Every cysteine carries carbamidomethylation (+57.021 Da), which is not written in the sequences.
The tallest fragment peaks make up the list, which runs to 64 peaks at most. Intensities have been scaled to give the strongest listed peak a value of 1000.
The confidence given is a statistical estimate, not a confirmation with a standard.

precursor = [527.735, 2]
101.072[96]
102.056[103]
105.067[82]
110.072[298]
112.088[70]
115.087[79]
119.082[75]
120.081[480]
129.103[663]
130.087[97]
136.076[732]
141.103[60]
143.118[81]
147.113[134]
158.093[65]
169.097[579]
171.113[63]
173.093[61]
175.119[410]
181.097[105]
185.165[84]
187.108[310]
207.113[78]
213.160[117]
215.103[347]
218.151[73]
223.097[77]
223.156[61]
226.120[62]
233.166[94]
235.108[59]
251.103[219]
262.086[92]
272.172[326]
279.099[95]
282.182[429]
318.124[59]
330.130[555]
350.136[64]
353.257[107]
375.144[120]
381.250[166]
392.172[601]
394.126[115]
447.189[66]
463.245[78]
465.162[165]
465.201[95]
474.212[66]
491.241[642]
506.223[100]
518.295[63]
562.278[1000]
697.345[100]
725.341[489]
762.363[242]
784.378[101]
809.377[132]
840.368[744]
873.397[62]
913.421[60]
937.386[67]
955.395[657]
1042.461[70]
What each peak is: [(112.088, "immonium R-NH3"), (136.076, "immonium Y"), (143.118, "internal-AV-CO"), (158.093, "y1-NH3"), (171.113, "internal-AV"), (175.119, "y1"), (187.108, "a2"), (207.113, "internal-YA-CO"), (215.103, "b2"), (235.108, "internal-YA"), (251.103, "internal-DY-CO"), (279.099, "internal-DY"), (318.124, "y2-NH3"), (330.130, "b3"), (350.136, "internal-DYA"), (375.144, "y3-NH3"), (392.172, "y3"), (394.126, "internal-DDY"), (465.162, "internal-DDYA"), (474.212, "y4-NH3"), (491.241, "y4"), (562.278, "y5"), (725.341, "y6"), (840.368, "y7"), (937.386, "y8-H2O"), (955.395, "y8")]
Leading candidate: VDDYAVGCR
Posterior probability: 0.99
PTMs: only the fixed ones
Formula: C43H67N13O16S
Matched intensity: 58%
Backbone bonds with an ion: 7 of 8
Observed mass: 1053.455 Da

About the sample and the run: The material is from Homo sapiens. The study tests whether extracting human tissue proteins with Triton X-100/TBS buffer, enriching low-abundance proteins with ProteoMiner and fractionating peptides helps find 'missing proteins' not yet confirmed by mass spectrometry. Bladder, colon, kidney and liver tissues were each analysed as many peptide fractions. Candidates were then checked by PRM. Recorded for this sample: material: bladder tissue; method: LC-MS/MS, Q Exactive HF. Fragmentation = HCD.